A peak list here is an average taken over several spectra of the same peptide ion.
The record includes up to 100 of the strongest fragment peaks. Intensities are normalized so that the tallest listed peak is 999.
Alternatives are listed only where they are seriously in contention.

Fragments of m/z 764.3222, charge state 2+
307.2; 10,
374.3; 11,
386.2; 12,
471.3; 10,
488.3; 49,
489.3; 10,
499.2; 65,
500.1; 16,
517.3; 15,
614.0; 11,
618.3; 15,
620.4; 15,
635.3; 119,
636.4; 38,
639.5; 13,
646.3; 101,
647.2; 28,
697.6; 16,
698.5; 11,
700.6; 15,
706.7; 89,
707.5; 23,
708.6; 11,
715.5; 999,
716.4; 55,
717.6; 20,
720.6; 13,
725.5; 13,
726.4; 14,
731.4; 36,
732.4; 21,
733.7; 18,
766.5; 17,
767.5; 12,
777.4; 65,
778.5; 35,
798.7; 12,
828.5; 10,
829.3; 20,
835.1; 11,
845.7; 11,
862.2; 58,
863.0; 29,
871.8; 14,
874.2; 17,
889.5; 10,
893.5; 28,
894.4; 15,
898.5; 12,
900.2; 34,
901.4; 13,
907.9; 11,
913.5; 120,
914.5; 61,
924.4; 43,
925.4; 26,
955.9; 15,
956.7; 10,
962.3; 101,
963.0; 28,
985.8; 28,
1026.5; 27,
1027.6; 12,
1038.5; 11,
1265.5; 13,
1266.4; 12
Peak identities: y4 (488.3), y4 iso1 (489.3), b5-H3PO4 (517.3), y5 (635.3), y5 iso1 (636.4), precursor-H3PO4 2+ (715.5), y7 (913.5), y7 iso1 (914.5), y8 (1026.5), y8 iso1 (1027.6)
Top hit: SS(+79.97)SC(+57.02)LFMFNNIK - tentative; S(+79.97)SSC(+57.02)LFMFNNIK - speculative; SSS(+79.97)C(+57.02)LFMFNNIK - speculative
Localization is not certain.

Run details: The sample comes from Plasmodium falciparum. Peptide fragmentation: CID. MS2 resolution: low (0.5 m/z tolerance).